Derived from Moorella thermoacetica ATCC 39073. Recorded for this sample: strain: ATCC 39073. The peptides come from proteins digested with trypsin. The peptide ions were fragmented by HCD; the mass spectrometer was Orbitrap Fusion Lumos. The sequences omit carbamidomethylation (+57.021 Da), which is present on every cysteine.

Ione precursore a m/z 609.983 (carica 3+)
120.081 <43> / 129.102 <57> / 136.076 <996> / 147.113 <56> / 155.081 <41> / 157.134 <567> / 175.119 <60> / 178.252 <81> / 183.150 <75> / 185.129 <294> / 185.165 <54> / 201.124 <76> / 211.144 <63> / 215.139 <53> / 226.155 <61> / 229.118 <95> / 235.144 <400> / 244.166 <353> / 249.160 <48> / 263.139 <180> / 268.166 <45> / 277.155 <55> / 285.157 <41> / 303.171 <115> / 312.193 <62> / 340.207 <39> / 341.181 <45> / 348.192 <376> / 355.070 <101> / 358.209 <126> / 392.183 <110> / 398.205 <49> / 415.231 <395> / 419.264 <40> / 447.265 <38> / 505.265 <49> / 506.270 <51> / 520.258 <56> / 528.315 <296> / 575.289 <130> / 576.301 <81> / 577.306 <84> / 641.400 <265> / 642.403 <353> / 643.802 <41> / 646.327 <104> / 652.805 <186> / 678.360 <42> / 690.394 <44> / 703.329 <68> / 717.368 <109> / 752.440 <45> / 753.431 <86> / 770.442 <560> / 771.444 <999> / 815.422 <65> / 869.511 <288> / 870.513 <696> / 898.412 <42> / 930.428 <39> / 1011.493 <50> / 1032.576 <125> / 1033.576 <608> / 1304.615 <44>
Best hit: VLPLTPGGYN(+0.98)HFQLDR, probability 55%; else another sequence or form, probability 45%
Neutral mass: 1826.927 Da
Assigned peaks:
- 175.119: y(1)
- 678.360: y(5)
- 815.422: y(6)
- 1304.615: y(11)
- 652.805: y(11)²⁺
- 703.329: y(12)²⁺
- 643.802: y(11)-H2O²⁺
- 185.165: a(2)
- 120.081: imm. F
- 136.076: imm. Y